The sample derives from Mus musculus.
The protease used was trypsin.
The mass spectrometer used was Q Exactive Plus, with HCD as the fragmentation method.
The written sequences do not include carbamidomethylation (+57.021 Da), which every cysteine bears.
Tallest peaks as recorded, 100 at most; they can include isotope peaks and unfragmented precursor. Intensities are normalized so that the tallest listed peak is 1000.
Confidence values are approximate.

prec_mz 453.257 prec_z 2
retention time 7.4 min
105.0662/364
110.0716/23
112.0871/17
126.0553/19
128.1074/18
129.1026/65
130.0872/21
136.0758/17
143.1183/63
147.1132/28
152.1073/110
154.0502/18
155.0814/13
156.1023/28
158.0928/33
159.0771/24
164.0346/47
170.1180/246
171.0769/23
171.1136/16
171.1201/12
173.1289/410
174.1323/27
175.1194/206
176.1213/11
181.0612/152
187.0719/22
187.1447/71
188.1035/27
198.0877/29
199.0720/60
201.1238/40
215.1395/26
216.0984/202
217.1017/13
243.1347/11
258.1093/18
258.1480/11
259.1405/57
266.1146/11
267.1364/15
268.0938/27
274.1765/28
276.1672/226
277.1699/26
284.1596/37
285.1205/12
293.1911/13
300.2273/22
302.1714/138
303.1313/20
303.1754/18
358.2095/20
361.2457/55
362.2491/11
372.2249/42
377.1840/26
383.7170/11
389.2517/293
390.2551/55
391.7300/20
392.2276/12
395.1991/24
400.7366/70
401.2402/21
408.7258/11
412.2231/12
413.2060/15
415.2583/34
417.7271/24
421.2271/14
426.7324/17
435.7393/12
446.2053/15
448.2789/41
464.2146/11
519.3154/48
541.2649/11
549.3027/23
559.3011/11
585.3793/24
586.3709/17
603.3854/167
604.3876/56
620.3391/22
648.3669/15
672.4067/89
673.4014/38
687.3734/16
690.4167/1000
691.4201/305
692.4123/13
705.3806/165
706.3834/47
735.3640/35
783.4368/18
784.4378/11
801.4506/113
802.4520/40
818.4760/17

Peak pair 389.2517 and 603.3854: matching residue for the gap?
A difference of 214.1337 is observed; it matches lysine (K) with hydroxyisobutyrylation, residue mass 214.1317.

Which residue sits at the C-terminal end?
Arginine (R)

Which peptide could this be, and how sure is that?
#1 SQSK(hib)ITR [very likely, 90%]

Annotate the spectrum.
112.0871 = immonium R-NH3, 158.0928 = y1-NH3, 175.1194 = y1, 176.1213 = y1 13C, 187.1447 = int(IT-CO), 188.1035 = a2, 198.0877 = b2-H2O, 199.0720 = b2-NH3, 215.1395 = int(IT), 216.0984 = b2, 217.1017 = b2 13C, 259.1405 = y2-NH3, 274.1765 = int(SK(hib)-CO), 276.1672 = y2, 277.1699 = y2 13C, 284.1596 = int(SK(hib)-H2O), 285.1205 = b3-H2O, 293.1911 = y4-H2O++, 302.1714 = int(SK(hib)), 303.1313 = b3, 303.1754 = int(SK(hib)) 13C, 372.2249 = y3-NH3, 389.2517 = y3, 390.2551 = y3 13C, 400.7366 = y6-H2O++, 401.2402 = y6-H2O++ 13C, 415.2583 = int(SK(hib)I), 585.3793 = y4-H2O, 603.3854 = y4, 604.3876 = y4 13C, 672.4067 = y5-H2O, 690.4167 = y5, 691.4201 = y5 13C, 801.4506 = y6-NH3, 802.4520 = y6-NH3 13C, 818.4760 = y6

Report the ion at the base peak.
The signal at m/z 690.4167 is annotated y5: the last 5 residues (SKITR), charge 1+.

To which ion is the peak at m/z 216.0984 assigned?
The m/z 216.0984 peak is b2, meaning the first 2 residues (SQ), charge 1+.